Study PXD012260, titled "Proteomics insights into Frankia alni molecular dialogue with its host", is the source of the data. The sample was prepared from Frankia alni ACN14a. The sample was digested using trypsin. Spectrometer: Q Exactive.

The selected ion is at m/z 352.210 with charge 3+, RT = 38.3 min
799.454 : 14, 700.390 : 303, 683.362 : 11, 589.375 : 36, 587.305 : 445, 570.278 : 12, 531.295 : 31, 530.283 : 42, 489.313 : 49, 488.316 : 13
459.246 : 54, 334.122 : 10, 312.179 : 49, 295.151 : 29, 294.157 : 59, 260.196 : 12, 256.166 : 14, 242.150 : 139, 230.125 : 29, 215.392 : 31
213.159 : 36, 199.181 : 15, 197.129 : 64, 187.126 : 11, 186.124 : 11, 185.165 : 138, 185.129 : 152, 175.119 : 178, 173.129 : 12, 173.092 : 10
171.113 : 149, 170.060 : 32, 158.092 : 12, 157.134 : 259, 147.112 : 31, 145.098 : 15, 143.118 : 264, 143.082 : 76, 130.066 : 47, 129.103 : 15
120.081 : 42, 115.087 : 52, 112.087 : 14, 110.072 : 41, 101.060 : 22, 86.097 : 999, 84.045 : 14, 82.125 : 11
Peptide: LAAVLGAFHR
Estimated probability: 0.99
PTMs: none
Calculated mass: 1053.6083 Da
Protein match: Transcription regulator PadR N-terminal domain-containing protein (FRAAL6859, Q0RAQ8)
Organism: Frankia alni
Residues the ladder does not order: L1-A2
Annotated peaks:
m/z 86.097: imm L/I
m/z 110.072: imm H
m/z 112.087: imm R-NH3
m/z 115.087: internal AA-CO
m/z 120.081: imm F
m/z 143.082: internal AA
m/z 143.118: internal AV-CO
m/z 157.134: a2
m/z 158.092: y1-NH3
m/z 171.113: internal AV
m/z 175.119: y1
m/z 185.129: b2
m/z 185.165: internal VL-CO
m/z 213.159: internal VL
m/z 230.125: y3++
m/z 242.150: internal AAV
m/z 256.166: b3
m/z 294.157: y5++
m/z 295.151: y2-NH3
m/z 312.179: y2
m/z 459.246: y3
m/z 530.283: y4
m/z 570.278: y5-NH3
m/z 587.305: y5
m/z 683.362: y6-NH3
m/z 700.390: y6
m/z 799.454: y7